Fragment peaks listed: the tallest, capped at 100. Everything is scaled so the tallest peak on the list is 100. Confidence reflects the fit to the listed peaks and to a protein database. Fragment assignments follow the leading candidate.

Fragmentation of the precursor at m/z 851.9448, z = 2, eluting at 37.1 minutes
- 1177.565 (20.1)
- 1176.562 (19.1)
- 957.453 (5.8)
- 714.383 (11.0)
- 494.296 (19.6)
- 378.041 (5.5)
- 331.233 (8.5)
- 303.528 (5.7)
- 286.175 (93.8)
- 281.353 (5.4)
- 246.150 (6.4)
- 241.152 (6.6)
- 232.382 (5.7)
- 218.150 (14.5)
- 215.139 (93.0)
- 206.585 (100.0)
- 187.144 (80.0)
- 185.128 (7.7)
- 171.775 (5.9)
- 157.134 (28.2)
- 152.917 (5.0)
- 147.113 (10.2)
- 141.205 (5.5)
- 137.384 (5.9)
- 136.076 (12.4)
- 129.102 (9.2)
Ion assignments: 147.113 [y1 +K], 218.150 [y2 +A], 331.233 [y3 +L], 494.296 [y4 +Y], 714.383 [y6 +GY], 1176.562 [y11], 215.139 [b2 +TI], 286.175 [b3 +A], 129.102 [y1-H2O], 187.144 [a2], 157.134 [int(IA-CO)], 185.128 [int(IA)], 136.076 [Y immonium], 1177.565 [y11+i]
Possible identities:
#1 TIAIQGYGNAGYYLAK [99%]
Calculated monoisotopic mass: 1701.8726 Da
Explained intensity: 72%
Bonds covered: 8 of 15
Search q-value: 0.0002
Protein match: Glutamate dehydrogenase (gdhA, P80319)
Location: 215-230
Protein's organism: Pyrococcus furiosus
Order not shown by the fragments: T1-I2, I4-Q5, G6-A10, G11-Y12

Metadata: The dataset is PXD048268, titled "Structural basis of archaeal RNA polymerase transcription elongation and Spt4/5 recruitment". Source organism: Pyrococcus furiosus. Experimental condition: strain: HisOnly; material: His-tag affinity eluate from cell lysate; genotype: plasmid expressing 6xHis-tag only; treatment: pulldown bait: His-tag only (control); time: 12 hours growth; medium: half-strength SME with yeast extract, peptone, pyruvate; setting: 95 °C, anaerobic. Protein cleavage by trypsin. Data were collected on Q Exactive HF.